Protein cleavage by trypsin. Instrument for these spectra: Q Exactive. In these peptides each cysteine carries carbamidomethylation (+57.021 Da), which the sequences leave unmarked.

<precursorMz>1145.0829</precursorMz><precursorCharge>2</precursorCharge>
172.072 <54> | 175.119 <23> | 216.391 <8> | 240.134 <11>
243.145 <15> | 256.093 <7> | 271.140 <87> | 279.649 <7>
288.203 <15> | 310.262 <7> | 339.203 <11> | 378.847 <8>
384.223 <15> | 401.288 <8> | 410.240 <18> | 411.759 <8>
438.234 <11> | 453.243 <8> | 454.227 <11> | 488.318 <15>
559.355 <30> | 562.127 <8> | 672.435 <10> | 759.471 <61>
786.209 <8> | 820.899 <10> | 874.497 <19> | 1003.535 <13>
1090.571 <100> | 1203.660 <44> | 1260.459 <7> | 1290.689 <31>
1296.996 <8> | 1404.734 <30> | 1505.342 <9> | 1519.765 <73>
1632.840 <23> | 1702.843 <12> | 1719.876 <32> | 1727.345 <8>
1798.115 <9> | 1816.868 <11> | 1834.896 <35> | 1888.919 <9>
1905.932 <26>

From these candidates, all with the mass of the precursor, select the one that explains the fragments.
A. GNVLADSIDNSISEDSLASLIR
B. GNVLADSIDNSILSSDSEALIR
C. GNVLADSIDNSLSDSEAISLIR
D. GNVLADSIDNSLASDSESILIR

A; GNVLADSIDNSISEDSLASLIR. Number of matched b and y ions: 21 for A, 15 for B, 18 for C and 15 for D.

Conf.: 0.99
Fragment ions: 175.119 [y1], 288.203 [y2], 401.288 [y3], 488.318 [y4], 559.355 [y5], 672.435 [y6], 759.471 [y7], 874.497 [y8], 1003.535 [y9], 1090.571 [y10], 1203.660 [y11], 1290.689 [y12], 1404.734 [y13], 1519.765 [y14], 1632.840 [y15], 1719.876 [y16], 1834.896 [y17], 1905.932 [y18], 172.072 [b2], 271.140 [b3], 384.223 [b4], 1702.843 [y16-NH3], 1816.868 [y17-H2O], 1888.919 [y18-NH3], 438.234 [b5-NH3], 243.145 [a3]